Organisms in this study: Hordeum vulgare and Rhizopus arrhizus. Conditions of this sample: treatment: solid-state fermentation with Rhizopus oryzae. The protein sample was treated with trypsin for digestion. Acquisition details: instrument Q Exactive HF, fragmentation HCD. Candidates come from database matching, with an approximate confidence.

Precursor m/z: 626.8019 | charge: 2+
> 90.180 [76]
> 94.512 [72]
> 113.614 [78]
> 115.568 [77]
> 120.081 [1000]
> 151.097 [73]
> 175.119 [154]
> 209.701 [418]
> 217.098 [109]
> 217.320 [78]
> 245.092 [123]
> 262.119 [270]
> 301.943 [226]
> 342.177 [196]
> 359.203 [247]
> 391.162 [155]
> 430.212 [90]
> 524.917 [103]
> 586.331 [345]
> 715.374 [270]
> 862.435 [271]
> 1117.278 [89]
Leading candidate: FNEFEGAVPSR [confident, 99%]
Molecular formula: C56H81N15O18
Monoisotopic mass: 1251.5884 Da
Mass error: +0.7 ppm
Matched intensity: 67%
Bond coverage: 6 of 10
Source protein: Cell wall hydroxyproline-rich glycoprotein (LOC123442972, A0A8I7B4Y6)
Location: 174-184
Protein's organism: Hordeum vulgare
Observed mass: 1251.589 Da
Matched peaks: 175.119 -> y1 +R, 359.203 -> y3 +PS, 586.331 -> y6 +GAV, 715.374 -> y7 +E, 862.435 -> y8 +F, 262.119 -> b2 +FN, 391.162 -> b3 +E, 342.177 -> y3-NH3, 245.092 -> b2-NH3, 120.081 -> imm. F